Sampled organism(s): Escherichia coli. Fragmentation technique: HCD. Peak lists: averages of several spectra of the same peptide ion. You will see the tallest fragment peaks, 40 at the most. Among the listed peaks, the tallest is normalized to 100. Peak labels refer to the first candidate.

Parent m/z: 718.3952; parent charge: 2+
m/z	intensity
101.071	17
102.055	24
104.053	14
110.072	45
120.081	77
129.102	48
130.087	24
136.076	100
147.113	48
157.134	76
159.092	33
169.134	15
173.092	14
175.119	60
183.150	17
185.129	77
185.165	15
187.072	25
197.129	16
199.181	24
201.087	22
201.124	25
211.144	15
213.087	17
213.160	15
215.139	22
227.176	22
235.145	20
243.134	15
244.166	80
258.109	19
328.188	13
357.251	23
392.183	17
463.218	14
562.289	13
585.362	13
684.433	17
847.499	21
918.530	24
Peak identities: y1 +K = 147.113; y2 +P = 244.166; y3 +L = 357.251; y5 +EV = 585.362; y6 +V = 684.433; y7 +Y = 847.499; y8 +A = 918.530; b2 +LA = 185.129; y1-H2O = 129.102; y1-NH3 = 130.087; a2 = 157.134; int. AE-CO = 173.092; int. LP-CO = 183.150; int. VL-CO = 185.165; int. EG = 187.072; int. AE = 201.087; int. LP = 211.144; int. VL = 213.160; int. AEG = 258.109; int. VEV = 328.188; int. YVE = 392.183; int. AYVE = 463.218; Imm-E = 102.055; Imm-F = 120.081; Imm-Y = 136.076
Possible sequences:
* LAEGFAYVEVLPK, probability 99%
Modified residues: none; Chemical formula: C69H106N14O19; Theoretical neutral mass: 1434.7759 Da; Explained intensity: 70%; Protein match: Lipopolysaccharide heptosyltransferase 1 (waaC, P24173); Residues the ladder does not order: L1-A2, E3-F5, E9-V10